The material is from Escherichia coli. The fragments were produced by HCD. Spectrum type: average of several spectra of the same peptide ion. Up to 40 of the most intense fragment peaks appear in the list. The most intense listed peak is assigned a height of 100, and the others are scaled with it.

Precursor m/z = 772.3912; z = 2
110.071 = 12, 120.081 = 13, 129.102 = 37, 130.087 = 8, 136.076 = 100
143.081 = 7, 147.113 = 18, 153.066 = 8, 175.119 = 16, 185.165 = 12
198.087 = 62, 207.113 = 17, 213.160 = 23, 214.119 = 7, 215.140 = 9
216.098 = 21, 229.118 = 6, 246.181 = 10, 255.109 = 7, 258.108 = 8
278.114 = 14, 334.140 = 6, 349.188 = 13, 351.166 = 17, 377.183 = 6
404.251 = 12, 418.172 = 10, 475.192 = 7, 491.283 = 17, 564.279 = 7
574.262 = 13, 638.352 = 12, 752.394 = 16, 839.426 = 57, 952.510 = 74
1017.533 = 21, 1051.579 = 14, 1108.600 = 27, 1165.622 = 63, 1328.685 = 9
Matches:
  GSAYGGVLSNFSGTVK 99%
Mods: none
Calculated monoisotopic mass: 1542.7678 Da
Explained intensity: 81%
Cleavages seen: 12 of 15
Peak assignments: imm F at 120.081, y1-H2O at 129.102, y1-NH3 at 130.087, imm Y at 136.076, y1 at 147.113, internal VL-CO at 185.165, b3-H2O at 198.087, internal VL at 213.160, internal GGV at 214.119, b3 at 216.098, y2 at 246.181, internal YGG at 278.114, internal YGGV at 377.183, y4 at 404.251, b5-H2O at 418.172, b6-H2O at 475.192, y5 at 491.283, b7-H2O at 574.262, y6 at 638.352, y7 at 752.394, y8 at 839.426, y9 at 952.510, y10 at 1051.579, y11 at 1108.600, y12 at 1165.622, y13 at 1328.685